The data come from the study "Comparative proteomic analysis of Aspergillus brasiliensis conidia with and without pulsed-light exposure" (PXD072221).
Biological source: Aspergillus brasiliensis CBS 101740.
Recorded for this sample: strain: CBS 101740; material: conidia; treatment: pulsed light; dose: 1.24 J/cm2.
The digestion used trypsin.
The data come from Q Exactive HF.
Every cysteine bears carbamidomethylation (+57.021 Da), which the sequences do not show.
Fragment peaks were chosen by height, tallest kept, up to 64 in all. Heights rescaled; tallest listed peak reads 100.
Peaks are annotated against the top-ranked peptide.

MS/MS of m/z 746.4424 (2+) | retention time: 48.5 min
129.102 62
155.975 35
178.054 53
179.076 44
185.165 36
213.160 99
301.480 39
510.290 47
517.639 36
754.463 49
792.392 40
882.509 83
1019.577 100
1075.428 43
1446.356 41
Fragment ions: 754.46 y7; 882.51 y8; 1019.58 y9; 510.29 y9^2+; 213.16 b2; 185.17 a2
Candidate peptides:
1. VIFIHQNVPGVLR	90%
Modifications: none
Monoisotopic mass: 1490.8722 Da
Mass error: -1.3 ppm
Matched intensity: 51%
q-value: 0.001
Source protein: Phosphoglycerate dehydrogenase (ASPBRDRAFT_184765, A0A1L9UB71)
Location: 405-417
Observed mass: 1490.870 Da
Order not shown by the fragments: V1-I2, F3-I4, N7-R13